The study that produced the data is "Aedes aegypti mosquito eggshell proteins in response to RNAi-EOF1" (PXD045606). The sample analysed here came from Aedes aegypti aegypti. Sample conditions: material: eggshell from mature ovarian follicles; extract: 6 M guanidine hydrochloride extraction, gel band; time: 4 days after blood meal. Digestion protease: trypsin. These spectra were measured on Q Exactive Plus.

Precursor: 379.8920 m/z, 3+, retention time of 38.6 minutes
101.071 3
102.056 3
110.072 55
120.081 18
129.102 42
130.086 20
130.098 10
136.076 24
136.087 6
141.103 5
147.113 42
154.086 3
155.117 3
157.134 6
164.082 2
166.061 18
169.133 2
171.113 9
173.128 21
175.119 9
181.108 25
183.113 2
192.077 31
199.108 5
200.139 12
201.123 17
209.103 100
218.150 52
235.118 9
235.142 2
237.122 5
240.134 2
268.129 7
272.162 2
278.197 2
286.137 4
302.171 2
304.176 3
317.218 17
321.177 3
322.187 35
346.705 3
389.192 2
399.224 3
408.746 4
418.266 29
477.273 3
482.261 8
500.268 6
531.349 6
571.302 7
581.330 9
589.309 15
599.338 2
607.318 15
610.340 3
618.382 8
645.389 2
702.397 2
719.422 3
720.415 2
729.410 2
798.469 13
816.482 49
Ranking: {"IAHPTSLTVAK": "99%"}
Modifications: none
Elemental formula: C51H88N14O15
Error: -1.0 ppm
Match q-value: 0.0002
Stretches of unproven order: I1-A2, P4-T5
Fragment assignments: 110.07 imm H | 129.10 y1-H2O | 130.09 y1-NH3 | 147.11 y1 | 157.13 a2 | 171.11 internal VA | 181.11 internal AH-CO | 199.11 internal PT | 200.14 y2-H2O | 201.12 y2-NH3 | 209.10 internal AH | 218.15 y2 | 235.12 internal HP | 268.13 internal PTS-H2O | 272.16 internal TVA | 286.14 internal PTS | 302.17 internal TSL | 304.18 b3-H2O | 317.22 y3 | 322.19 b3 | 399.22 internal PTSL | 408.75 y8++ | 418.27 y4 | 477.27 y9++ | 500.27 internal PTSLT | 531.35 y5 | 589.31 b6-H2O | 599.34 internal PTSLTV | 607.32 b6 | 618.38 y6 | 702.40 b7-H2O | 798.47 y8-H2O | 816.48 y8